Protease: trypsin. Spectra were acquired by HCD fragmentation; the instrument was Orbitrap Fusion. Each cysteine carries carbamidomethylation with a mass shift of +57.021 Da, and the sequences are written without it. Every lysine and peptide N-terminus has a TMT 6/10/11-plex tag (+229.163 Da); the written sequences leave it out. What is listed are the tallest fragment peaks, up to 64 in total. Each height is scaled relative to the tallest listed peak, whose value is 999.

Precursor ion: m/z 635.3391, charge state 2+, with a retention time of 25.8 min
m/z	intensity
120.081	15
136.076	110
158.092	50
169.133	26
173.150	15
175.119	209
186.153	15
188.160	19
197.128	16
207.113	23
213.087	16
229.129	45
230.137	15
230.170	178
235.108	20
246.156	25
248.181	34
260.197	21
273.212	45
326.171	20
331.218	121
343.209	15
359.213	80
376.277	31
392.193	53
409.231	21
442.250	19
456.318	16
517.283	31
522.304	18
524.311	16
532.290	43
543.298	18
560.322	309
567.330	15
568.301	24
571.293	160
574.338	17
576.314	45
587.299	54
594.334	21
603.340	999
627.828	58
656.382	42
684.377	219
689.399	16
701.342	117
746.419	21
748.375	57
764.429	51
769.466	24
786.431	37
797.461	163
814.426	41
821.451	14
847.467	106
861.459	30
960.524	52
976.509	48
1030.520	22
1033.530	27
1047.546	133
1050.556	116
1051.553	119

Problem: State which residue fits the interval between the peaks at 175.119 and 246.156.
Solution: Gap: 71.037 | Match: alanine (A) | Residue mass: 71.037

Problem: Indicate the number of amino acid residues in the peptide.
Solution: A total of 8 residues.

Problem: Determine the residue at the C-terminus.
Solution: Arginine, written R.

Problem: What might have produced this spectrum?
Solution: EM[+15.9949]ELIYAR
ID confidence: 99%
Competing matches: nothing close

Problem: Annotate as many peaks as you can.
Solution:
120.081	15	none
136.076	110	imm. Y
158.092	50	y1-NH3
169.133	26	none
173.150	15	none
175.119	209	y1
186.153	15	none
188.160	19	none
197.128	16	none
207.113	23	none
213.087	16	none
229.129	45	y2-NH3
230.137	15	none
230.170	178	cleaved tag
235.108	20	none
246.156	25	y2
248.181	34	none
260.197	21	none
273.212	45	none
326.171	20	none
331.218	121	a1
343.209	15	none
359.213	80	b1
376.277	31	none
392.193	53	y3-NH3
409.231	21	none
442.250	19	b2-CH4SO
456.318	16	none
517.283	31	none
522.304	18	y4
524.311	16	none
532.290	43	none
543.298	18	none
560.322	309	none
567.330	15	none
568.301	24	none
571.293	160	b3-CH4SO
574.338	17	none
576.314	45	none
587.299	54	none
594.334	21	none
603.340	999	p-CH4SO++
627.828	58	none
656.382	42	none
684.377	219	b4-CH4SO
689.399	16	none
701.342	117	none
746.419	21	y6-H2O
748.375	57	b4
764.429	51	y6
769.466	24	none
786.431	37	none
797.461	163	b5-CH4SO
814.426	41	none
821.451	14	none
847.467	106	y7-CH4SO
861.459	30	b5
960.524	52	b6-CH4SO
976.509	48	none
1030.520	22	none
1033.530	27	none
1047.546	133	none
1050.556	116	none
1051.553	119	none

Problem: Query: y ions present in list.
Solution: y1, y2, y4 and y6.

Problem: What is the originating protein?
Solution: Major vault protein (Mvp, Q62667), residues 767 to 774.

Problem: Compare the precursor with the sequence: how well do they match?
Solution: The m/z calculates to 635.3392, so the error is -0.1 ppm.